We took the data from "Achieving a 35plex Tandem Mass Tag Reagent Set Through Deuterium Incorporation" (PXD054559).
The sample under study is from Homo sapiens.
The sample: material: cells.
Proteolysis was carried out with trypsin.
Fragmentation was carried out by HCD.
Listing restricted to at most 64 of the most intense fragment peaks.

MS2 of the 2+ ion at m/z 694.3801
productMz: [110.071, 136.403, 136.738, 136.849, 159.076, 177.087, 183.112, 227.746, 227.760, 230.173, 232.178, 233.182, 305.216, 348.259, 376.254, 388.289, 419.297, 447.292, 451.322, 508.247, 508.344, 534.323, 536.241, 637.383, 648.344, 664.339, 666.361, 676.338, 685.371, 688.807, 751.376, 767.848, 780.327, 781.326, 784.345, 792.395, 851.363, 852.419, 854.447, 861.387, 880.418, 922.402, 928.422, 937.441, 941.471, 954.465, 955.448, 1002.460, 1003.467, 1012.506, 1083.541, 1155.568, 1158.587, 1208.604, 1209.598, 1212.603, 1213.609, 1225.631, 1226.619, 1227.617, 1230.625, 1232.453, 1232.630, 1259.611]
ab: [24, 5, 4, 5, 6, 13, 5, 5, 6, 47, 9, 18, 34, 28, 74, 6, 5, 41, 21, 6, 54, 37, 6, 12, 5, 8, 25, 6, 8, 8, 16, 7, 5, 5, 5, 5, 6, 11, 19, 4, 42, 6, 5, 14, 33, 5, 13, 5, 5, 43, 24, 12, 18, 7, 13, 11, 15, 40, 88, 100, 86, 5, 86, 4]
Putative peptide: [TMTpro]-AASC[Carbamidomethyl]GEGK[TMTpro]
Posterior probability: 99%
PTMs: a TMTpro tag on the N-terminus, carbamidomethylation on C4 and a TMTpro tag on K8; Formula: C45[13C]14H100N12[15N]4O19S; Precursor mass error: +2.4 ppm; Explained intensity: 38%; Backbone bonds with an ion: 6 of 7; From protein: Anamorsin (CIAPIN1, Q6FI81); Position in protein: 234-241; Taxon: Homo sapiens
Interpreted peaks:
* 305.216 = whole tag
* 348.259 = a1
* 376.254 = b1
* 419.297 = a2
* 447.292 = b2
* 451.322 = y1
* 508.344 = y2
* 534.323 = b3
* 637.383 = y3
* 676.338 = b4-H2O
* 685.371 = p-H2O^2+
* 751.376 = b5
* 852.419 = a6
* 854.447 = y5
* 880.418 = b6
* 937.441 = b7
* 941.471 = y6
* 1012.506 = y7